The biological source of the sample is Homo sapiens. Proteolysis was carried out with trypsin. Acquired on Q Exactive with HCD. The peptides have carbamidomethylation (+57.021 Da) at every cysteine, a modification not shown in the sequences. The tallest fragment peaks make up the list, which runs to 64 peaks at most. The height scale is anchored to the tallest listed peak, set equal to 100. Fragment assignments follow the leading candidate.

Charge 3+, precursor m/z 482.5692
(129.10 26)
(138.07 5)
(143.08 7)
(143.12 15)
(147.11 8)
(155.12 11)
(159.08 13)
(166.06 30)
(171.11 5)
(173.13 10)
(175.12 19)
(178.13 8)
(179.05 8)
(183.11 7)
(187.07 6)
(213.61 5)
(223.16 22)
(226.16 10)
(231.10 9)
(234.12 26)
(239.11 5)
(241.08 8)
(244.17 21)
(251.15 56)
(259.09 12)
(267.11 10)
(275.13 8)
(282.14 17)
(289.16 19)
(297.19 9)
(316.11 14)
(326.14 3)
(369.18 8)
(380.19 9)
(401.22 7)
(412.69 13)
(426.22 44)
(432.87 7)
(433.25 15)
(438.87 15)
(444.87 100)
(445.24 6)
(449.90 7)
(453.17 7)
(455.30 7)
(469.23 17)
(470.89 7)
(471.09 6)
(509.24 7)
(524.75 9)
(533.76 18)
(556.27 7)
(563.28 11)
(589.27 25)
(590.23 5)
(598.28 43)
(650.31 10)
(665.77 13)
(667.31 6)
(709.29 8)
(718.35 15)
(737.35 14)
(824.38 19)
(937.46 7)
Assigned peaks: 175.12 (y1); 213.61 (y3++); 223.16 (a2); 231.10 (EE-CO internal); 239.11 (HE-CO internal); 241.08 (EE-H2O internal); 251.15 (b2); 259.09 (EE internal); 267.11 (HE internal); 275.13 (HH internal); 282.14 (y4++); 289.16 (y2); 369.18 (y6++); 380.19 (b3); 412.69 (y7++); 426.22 (y3); 444.87 (y11+++); 469.23 (y8++); 509.24 (b4); 524.75 (y9-H2O++); 533.76 (y9++); 563.28 (y4); 589.27 (y10-H2O++); 598.28 (y10++); 650.31 (y5); 737.35 (y6); 824.38 (y7); 937.46 (y8)
Candidate sequences:
1. LHEELSSSHHNR [near certain]
Modified residues: none; Elemental formula: C59H92N22O21; Calculated mass: 1444.6807 Da; Precursor mass error: +3.5 ppm; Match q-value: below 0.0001; Protein: Corepressor interacting with RBPJ 1 (CIR1, Q86X95); Location: 318-329; Taxon: Homo sapiens; Neutral mass: 1444.686 Da